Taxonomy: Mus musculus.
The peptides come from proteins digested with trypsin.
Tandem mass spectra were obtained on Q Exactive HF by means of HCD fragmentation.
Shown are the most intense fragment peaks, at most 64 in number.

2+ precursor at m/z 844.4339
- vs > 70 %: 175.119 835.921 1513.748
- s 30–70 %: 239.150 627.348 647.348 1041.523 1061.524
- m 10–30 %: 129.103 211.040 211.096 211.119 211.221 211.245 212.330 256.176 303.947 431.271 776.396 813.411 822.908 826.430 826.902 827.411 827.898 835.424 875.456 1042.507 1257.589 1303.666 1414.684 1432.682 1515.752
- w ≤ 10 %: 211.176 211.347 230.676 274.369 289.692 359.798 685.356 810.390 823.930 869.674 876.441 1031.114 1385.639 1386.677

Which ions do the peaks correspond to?
175.119 y1
431.271 y3
647.348 y5
776.396 y6
875.456 y7
1061.524 y9
1303.666 y11
1432.682 y12
256.176 b2
627.348 b5
813.411 b7
1041.523 b9
1257.589 b11
1385.639 b12
1513.748 b13
1414.684 y12-18
239.150 b2-17
835.424 prec-18(2+)
835.921 prec-17(2+)

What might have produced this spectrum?
  VRELEGEVESEQKR (prob. 0.99)

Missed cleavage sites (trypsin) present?
n = 2; after R2 and K13.

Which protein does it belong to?
Myosin-2 (Myh2, G3UW82), residues 1826 to 1839.

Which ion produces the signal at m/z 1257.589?
Peak m/z 1257.589 -> b11: the first 11 residues (VRELEGEVESE), charge 1+.